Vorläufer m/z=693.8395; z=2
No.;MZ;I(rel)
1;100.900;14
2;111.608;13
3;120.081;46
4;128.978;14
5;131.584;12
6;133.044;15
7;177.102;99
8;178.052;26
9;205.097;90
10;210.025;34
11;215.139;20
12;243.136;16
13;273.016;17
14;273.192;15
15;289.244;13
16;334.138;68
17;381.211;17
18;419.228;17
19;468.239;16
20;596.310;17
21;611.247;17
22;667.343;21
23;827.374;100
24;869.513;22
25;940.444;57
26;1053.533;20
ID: GFELIC(cam)AQSYAK (confident)
PTMs: carbamidomethylation on C6
Calculated mass: 1385.6649 Da
Matched intensity: 68%
Order not shown by the fragments: G1-F2, Y10-K12
Ion assignments: 381.211 y3, 468.239 y4, 596.310 y5, 667.343 y6, 827.374 y7, 940.444 y8, 1053.533 y9, 205.097 b2, 334.138 b3, 177.102 a2, 120.081 F immonium

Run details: The protease here was trypsin. Measured on Q Exactive (HCD).